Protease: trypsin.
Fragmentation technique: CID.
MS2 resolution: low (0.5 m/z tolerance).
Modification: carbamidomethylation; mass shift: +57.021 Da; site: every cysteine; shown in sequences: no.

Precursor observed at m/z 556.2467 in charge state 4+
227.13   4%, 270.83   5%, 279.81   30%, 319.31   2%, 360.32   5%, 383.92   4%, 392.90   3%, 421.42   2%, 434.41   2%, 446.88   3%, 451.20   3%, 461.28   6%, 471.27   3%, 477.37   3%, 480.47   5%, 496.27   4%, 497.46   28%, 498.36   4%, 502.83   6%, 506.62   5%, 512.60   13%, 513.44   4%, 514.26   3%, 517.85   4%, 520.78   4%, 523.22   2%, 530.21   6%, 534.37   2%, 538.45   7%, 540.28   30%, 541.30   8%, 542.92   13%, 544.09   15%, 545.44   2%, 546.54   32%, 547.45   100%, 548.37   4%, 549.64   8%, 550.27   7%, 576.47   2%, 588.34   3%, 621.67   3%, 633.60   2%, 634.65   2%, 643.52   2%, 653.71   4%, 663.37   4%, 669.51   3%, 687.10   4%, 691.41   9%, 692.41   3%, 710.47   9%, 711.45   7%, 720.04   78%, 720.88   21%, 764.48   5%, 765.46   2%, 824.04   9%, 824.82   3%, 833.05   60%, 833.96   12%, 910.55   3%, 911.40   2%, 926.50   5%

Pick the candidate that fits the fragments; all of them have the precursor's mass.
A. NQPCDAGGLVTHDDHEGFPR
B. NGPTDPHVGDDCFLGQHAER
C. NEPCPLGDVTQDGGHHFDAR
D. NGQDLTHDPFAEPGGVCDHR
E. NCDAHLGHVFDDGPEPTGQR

Best fit: E
b and y ions matched: 3 for A, 6 for B, 4 for C, 5 for D and 17 for E.

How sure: very high
Fragment annotation: y5(2+) 279.81; y3 360.32; b14(3+) 512.60; b12(2+) 691.41; b13(2+) 720.04; b15-18(2+) 824.04; b15(2+) 833.05